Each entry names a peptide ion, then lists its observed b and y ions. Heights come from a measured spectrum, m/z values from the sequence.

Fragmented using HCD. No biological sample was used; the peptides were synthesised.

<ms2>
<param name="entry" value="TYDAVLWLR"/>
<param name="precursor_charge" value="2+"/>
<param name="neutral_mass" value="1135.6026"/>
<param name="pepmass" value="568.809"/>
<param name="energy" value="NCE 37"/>
<x>175.12 288.20 380.15 451.18 474.28 587.37 686.43 757.47 872.50</x>
<relInt>1000 180 270 150 400 630 790 980 570</relInt>
<ann>"y1" "y2" "b3" "b4" "y3" "y4" "y5" "y6" "y7"</ann>
</ms2>

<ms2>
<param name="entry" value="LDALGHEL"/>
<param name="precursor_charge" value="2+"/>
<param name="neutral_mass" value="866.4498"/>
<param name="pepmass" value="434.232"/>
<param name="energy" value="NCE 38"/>
<x>132.10 229.12 261.14 300.16 398.20 455.22 568.31 639.35 736.36 754.37</x>
<relInt>40 1000 40 170 660 570 170 170 70 150</relInt>
<ann>"y1" "b2" "y2" "b3" "y3" "y4" "y5" "y6" "b7" "y7"</ann>
</ms2>

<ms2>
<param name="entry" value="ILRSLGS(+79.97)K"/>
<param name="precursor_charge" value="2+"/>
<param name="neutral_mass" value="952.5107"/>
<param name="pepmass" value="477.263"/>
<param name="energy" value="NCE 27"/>
<x>147.11 227.18 383.28 583.39 640.41</x>
<relInt>1000 250 270 920 750</relInt>
<ann>"y1" "b2" "b3" "b5" "b6"</ann>
</ms2>

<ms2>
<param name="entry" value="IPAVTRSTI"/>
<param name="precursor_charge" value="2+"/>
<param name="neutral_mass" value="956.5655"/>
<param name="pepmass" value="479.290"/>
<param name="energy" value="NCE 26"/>
<x>132.10 211.14 282.18 413.74 422.75 577.33 676.40 747.44 844.49</x>
<relInt>60 40 20 20 1000 70 90 210 150</relInt>
<ann>"y1" "b2" "b3" "b8(2+)" "y8(2+)" "y5" "y6" "y7" "y8"</ann>
</ms2>

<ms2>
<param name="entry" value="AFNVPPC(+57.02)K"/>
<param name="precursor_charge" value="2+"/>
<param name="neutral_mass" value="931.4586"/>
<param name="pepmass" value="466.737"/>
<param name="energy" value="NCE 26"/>
<x>147.11 219.11 307.14 333.16 404.20 431.22 432.22 501.25 600.32 714.36</x>
<relInt>20 150 30 290 60 10 50 1000 100 270</relInt>
<ann>"y1" "b2" "y2" "b3" "y3" "y7(2+)" "b4" "y4" "y5" "y6"</ann>
</ms2>

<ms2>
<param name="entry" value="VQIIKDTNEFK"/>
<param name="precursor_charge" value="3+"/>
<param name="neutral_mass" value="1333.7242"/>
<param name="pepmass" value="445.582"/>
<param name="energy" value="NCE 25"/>
<x>147.11 212.12 228.13 294.18 341.22 423.22 441.22 497.76 537.27 554.31 618.34 638.31 753.34 881.44 994.52</x>
<relInt>60 20 450 180 50 10 320 300 30 1000 390 60 150 200 50</relInt>
<ann>"y1" "y3(2+)" "b2" "y2" "b3" "y3" "y7(2+)" "y8(2+)" "y4" "y9(2+)" "y10(2+)" "y5" "y6" "y7" "y8"</ann>
</ms2>

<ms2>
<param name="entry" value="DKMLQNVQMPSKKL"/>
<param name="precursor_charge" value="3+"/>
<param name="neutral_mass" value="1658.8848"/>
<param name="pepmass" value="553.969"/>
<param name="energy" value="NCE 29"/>
<x>132.10 244.13 260.20 286.69 352.21 365.68 375.17 415.22 479.24 488.25 522.80 572.38 586.83 616.31 643.37 703.42 708.89 730.36 764.90 829.42 831.48 957.48</x>
<relInt>450 150 150 250 100 200 150 200 200 250 100 1000 100 200 250 400 400 350 100 250 250 200</relInt>
<ann>"y1" "b2" "y2" "y5(2+)" "y6(2+)" "b6(2+)" "b3" "b7(2+)" "b8(2+)" "b4" "y9(2+)" "y5" "y10(2+)" "b5" "y11(2+)" "y6" "y12(2+)" "b6" "b13(2+)" "b7" "y7" "b8"</ann>
</ms2>

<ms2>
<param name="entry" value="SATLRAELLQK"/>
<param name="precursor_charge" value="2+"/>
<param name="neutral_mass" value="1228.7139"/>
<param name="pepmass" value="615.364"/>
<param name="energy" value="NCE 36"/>
<x>147.11 159.08 260.12 275.17 365.20 373.21 388.26 421.74 501.34 529.31 536.33 571.85 600.35 729.39 842.47 857.52 955.56 970.60 1071.65 1083.62</x>
<relInt>330 90 60 140 30 10 80 30 40 90 20 10 40 770 1000 20 810 20 40 260</relInt>
<ann>"y1" "b2" "b3" "y2" "b7(2+)" "b4" "y3" "b8(2+)" "y4" "b5" "y9(2+)" "y10(2+)" "b6" "b7" "b8" "y7" "b9" "y8" "y9" "b10"</ann>
</ms2>

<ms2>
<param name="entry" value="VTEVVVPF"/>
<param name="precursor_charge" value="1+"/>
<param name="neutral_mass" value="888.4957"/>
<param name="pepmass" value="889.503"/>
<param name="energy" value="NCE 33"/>
<x>201.12 263.14 330.17 362.21 429.23 528.30 627.37</x>
<relInt>80 270 470 110 1000 500 40</relInt>
<ann>"b2" "y2" "b3" "y3" "b4" "b5" "b6"</ann>
</ms2>

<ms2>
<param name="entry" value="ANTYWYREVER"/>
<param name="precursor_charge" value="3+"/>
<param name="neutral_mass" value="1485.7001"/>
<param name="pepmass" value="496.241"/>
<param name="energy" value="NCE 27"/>
<x>175.12 186.09 287.14 304.16 344.69 403.23 426.22 519.26 532.27 600.79 651.32 656.80 708.34</x>
<relInt>50 140 40 10 40 20 180 690 20 500 1000 30 240</relInt>
<ann>"y1" "b2" "b3" "y2" "y5(2+)" "y3" "y6(2+)" "y7(2+)" "y4" "y8(2+)" "y9(2+)" "b10(2+)" "y10(2+)"</ann>
</ms2>

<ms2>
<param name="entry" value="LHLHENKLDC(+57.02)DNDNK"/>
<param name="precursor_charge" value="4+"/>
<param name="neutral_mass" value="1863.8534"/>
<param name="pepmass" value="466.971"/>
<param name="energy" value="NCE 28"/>
<x>147.11 251.15 261.16 315.67 364.23 367.53 372.69 376.18 383.15 420.88 436.74 459.22 490.23 493.28 497.23 501.22 501.29 535.58 538.91 550.80 561.25 573.59 584.60 605.25 618.27 630.34 630.81 682.79 688.32 744.38 745.35 751.32 765.28 802.86 807.86 880.31 993.39</x>
<relInt>204 898 755 61 102 184 41 163 41 41 163 224 265 82 122 163 102 449 449 143 61 61 1000 286 102 41 82 163 204 41 82 224 163 122 20 102 61</relInt>
<ann>"y1" "b2" "y2" "b5(2+)" "b3" "b9(3+)" "b6(2+)" "y3" "y6(2+)" "b10(3+)" "b7(2+)" "b11(3+)" "y4" "b8(2+)" "b12(3+)" "y12(3+)" "b4" "b13(3+)" "y13(3+)" "b9(2+)" "y9(2+)" "b14(3+)" "y14(3+)" "y5" "y10(2+)" "b5" "b10(2+)" "y11(2+)" "b11(2+)" "b6" "b12(2+)" "y12(2+)" "y6" "b13(2+)" "y13(2+)" "y7" "y8"</ann>
</ms2>